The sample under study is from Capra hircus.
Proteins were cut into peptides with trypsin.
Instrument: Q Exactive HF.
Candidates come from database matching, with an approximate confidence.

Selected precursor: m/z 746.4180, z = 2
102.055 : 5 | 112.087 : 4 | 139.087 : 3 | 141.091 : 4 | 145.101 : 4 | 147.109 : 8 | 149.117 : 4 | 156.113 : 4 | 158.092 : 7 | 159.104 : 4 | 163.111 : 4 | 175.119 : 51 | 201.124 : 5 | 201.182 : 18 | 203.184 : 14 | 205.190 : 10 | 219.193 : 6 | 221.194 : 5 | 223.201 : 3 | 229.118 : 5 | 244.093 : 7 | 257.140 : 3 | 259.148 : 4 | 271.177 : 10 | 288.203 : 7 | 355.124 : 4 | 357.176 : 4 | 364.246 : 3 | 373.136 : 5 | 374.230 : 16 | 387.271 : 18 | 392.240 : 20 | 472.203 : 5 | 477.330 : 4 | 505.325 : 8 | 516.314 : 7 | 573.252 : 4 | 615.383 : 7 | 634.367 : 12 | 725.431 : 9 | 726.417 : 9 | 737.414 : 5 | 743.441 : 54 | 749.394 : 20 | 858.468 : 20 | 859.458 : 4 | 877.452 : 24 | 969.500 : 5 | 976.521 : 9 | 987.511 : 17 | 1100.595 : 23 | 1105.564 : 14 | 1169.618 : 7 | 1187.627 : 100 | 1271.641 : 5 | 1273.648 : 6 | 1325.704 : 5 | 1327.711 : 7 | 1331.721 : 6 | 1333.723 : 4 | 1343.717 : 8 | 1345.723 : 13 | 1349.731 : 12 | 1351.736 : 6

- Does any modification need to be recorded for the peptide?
  Yes, it is modified: an iTRAQ 8-plex tag on the N-terminus.

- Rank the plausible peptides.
  (itraq8)-SLEDQVEVLR
Match probability: 0.99

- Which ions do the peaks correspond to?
  175.12	y1
288.20	y2
387.27	y3
516.31	y4
615.38	y5
743.44	y6
858.47	y7
987.51	y8
1100.60	y9
392.24	b1
505.33	b2
634.37	b3
749.39	b4
877.45	b5
976.52	b6
1105.56	b7
158.09	y1-NH3
271.18	y2-NH3
725.43	y6-H2O
726.42	y6-NH3
969.50	y8-H2O
364.25	a1
477.33	a2
737.41	precursor-H2O^2
201.12	int VE-CO
229.12	int VE
244.09	int DQ
355.12	int EDQ-H2O
357.18	int QVE
373.14	int EDQ
472.20	int EDQV
102.06	imm. E
112.09	imm. R-NH3

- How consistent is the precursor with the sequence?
  The deviation from the calculated m/z of 746.4196 is -2.2 ppm.

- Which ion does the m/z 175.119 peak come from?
  Assignment for m/z 175.119: y1, i.e. the last residue (R), charge 1+.

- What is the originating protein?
  Glucosidase 2 subunit beta (A0A8C2PKC7), residues 254 to 263 (not unique: other genes encoding it, 4).